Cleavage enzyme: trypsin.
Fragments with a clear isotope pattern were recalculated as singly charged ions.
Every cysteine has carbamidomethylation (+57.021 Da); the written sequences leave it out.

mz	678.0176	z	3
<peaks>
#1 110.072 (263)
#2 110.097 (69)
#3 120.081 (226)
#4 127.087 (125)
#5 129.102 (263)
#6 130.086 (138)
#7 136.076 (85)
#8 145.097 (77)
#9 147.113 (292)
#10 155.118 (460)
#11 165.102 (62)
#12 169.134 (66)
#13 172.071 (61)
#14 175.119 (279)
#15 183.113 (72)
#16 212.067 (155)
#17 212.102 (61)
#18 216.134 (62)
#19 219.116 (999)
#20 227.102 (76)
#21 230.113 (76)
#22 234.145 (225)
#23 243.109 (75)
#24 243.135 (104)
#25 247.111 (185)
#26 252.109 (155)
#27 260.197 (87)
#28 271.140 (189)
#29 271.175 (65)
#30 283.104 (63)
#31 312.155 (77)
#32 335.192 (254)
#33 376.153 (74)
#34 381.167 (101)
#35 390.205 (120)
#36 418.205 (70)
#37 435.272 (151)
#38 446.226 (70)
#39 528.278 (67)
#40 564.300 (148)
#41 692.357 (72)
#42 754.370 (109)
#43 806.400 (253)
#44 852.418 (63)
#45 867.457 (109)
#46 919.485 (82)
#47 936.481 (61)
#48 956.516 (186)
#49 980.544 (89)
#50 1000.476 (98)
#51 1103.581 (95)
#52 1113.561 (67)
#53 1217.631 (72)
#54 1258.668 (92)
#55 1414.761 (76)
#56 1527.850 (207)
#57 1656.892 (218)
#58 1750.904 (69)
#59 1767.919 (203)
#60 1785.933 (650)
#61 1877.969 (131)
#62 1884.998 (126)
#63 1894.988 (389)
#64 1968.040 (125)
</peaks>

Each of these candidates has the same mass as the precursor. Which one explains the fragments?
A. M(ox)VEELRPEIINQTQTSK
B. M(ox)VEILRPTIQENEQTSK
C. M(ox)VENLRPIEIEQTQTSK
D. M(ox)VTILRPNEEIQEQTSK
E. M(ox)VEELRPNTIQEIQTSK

A

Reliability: 99%
Ion assignments: [(147.113, "y1"), (234.145, "y2"), (335.192, "y3"), (564.300, "y5"), (692.357, "y6"), (806.400, "y7"), (919.485, "y8"), (1258.668, "y11"), (1414.761, "y12"), (1527.850, "y13"), (1656.892, "y14"), (1785.933, "y15"), (1884.998, "y16"), (247.111, "b2"), (376.153, "b3"), (1000.476, "b8"), (1113.561, "b9"), (129.102, "y1-H2O"), (130.086, "y1-NH3"), (216.134, "y2-H2O"), (446.226, "y4-NH3"), (1767.919, "y15-H2O"), (183.113, "b2-CH4SO"), (312.155, "b3-CH4SO"), (936.481, "b8-CH4SO"), (219.116, "a2"), (212.102, "int. QT-H2O"), (227.102, "int. PE"), (230.113, "int. QT"), (243.109, "int. NQ"), (243.135, "int. EL"), (528.278, "int. EELR")]